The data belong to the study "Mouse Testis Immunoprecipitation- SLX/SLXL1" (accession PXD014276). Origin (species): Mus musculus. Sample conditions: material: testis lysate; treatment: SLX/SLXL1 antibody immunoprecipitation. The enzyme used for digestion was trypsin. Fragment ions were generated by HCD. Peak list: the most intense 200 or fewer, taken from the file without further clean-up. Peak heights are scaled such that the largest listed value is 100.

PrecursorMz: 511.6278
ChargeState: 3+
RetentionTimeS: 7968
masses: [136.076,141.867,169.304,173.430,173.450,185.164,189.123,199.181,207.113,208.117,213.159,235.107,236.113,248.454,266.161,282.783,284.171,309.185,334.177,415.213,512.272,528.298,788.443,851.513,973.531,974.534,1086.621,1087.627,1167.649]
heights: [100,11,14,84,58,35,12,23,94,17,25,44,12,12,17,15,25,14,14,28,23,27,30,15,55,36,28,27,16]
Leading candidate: AYVLLGQFLLMHK - 0.99
Modifications: none; Calculated monoisotopic mass: 1531.8585 Da; Precursor error: +2.0 ppm; Explained intensity: 67%; Bonds covered: 8 of 12; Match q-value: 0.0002; Protein match: Barrier-to-autointegration factor-like protein (Banf2, Q8BVR0); Protein's organism: Mus musculus; Residues the ladder does not order: A1-Y2, G6-Q7, F8-L9, H12-K13
Peaks accounted for: {"136.076": "Imm-Y", "185.164": "int(VL-CO)", "207.113": "a2", "208.117": "a2 M+1", "213.159": "int(VL)", "235.107": "b2", "236.113": "b2 M+1", "266.161": "y2-H2O", "284.171": "y2", "334.177": "b3", "415.213": "y3", "528.298": "y4", "788.443": "y6", "973.531": "y8", "974.534": "y8 M+1", "1086.621": "y9", "1087.627": "y9 M+1"}